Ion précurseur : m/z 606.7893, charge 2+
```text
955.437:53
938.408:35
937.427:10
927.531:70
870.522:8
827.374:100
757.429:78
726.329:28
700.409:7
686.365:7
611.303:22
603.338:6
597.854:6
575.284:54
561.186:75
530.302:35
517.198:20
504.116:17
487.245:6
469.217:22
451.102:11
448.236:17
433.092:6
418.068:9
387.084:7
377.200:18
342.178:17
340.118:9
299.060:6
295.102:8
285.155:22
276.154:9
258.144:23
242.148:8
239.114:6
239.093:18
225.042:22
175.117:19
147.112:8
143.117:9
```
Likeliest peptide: SGLQTDYATEK (confidence 0.99)
Mods: none; Elemental formula: C51H81N13O21; Calculated mass: 1211.5670 Da; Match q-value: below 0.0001; Protein match: Proliferation marker protein Ki-67 (MKI67, P46013); Species: Homo sapiens; Stretches of unproven order: S1-L3
Assignments:
y1: 147.11
b3: 258.14
y2: 276.15
y3: 377.20
y4: 448.24
y8-H2O^2: 469.22
b5: 487.25
y5: 611.30
y6: 726.33
y7: 827.37
b9: 937.43
y8-NH3: 938.41
y8: 955.44

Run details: Origin (species): Homo sapiens. The protease here was trypsin. The peptides were measured on Q Exactive. Multiply charged fragments may be listed at their singly charged m/z, since the data were charge-deconvoluted.